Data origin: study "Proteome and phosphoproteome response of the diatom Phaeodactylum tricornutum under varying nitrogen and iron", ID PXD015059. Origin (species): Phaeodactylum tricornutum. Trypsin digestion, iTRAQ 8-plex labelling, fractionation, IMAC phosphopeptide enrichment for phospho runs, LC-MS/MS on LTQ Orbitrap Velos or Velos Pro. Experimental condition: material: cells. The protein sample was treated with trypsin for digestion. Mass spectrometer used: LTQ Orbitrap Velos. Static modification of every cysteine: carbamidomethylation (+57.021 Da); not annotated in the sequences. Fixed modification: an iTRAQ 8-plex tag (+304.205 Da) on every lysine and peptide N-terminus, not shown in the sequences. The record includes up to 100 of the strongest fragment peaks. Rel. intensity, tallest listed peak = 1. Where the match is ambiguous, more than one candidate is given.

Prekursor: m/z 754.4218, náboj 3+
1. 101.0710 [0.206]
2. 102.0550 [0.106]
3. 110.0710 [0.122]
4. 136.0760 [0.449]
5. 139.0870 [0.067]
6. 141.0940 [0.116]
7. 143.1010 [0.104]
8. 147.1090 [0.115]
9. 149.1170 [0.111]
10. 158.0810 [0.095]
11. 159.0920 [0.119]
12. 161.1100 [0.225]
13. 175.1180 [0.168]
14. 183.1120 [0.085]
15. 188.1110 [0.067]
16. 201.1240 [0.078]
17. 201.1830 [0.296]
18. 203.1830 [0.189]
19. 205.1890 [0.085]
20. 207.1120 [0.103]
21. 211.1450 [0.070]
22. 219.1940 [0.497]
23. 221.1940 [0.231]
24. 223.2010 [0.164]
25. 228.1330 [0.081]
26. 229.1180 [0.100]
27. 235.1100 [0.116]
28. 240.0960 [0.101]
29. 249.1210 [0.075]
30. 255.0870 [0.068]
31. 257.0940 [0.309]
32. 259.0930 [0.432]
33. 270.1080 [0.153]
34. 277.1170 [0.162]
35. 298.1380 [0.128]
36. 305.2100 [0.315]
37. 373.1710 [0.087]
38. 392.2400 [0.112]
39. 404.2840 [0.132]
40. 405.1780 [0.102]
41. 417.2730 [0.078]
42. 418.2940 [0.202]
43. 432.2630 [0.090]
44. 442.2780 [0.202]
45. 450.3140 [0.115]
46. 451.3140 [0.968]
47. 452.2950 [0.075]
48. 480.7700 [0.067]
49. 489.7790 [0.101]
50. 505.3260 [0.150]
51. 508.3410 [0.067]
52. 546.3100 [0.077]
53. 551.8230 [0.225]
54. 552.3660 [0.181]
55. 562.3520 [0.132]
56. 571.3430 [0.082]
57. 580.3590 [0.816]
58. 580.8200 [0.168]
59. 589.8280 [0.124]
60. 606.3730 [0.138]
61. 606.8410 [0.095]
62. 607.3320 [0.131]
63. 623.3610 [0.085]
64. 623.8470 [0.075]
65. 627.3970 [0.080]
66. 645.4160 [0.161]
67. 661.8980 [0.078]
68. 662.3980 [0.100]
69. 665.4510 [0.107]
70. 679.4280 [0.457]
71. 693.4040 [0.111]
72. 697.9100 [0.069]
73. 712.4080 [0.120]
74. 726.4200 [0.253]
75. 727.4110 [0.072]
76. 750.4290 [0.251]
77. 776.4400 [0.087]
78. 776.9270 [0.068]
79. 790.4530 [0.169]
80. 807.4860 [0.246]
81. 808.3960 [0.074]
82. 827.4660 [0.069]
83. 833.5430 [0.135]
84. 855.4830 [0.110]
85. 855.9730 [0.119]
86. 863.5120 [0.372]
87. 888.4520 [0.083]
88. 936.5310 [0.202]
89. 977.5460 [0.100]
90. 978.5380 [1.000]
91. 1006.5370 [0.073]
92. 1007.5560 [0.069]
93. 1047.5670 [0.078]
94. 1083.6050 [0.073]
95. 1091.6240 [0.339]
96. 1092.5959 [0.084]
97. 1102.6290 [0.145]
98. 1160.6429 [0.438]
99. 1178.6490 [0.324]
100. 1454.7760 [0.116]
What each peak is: 978.5380 b7; 451.3140 y1; 580.3590 y2; 679.4280 y3; 1160.6429 b9-H2O; 863.5120 b6; 1091.6240 b8; 1178.6490 b9; 305.2100 intact tag; 750.4290 b5; 807.4860 y4; 101.0710 imm(Q); 936.5310 y5; 790.4530 y4-NH3; 505.3260 b2; 606.3730 b3; 562.3520 y2-H2O; 1454.7760 b11; 392.2400 b1; 693.4040 b4; 102.0550 imm(E); 405.1780 FEQ internal; 662.3980 y3-NH3; 373.1710 SGLD internal; 1083.6050 y6
Call: SLTSGLDLSFEQVEK (prob. 99%)
Modified residues: only the fixed ones; Monoisotopic mass: 2260.2412 Da; Matched intensity: 43%; Bond coverage: 14 of 14; Source protein: eIF3a PCI domain-containing protein (PTTT1_LOCUS14259, A0A8J9S3E1); Protein positions: 273-287; Organism: Phaeodactylum tricornutum; Observed mass: 2260.244 Da; Stretches of unproven order: none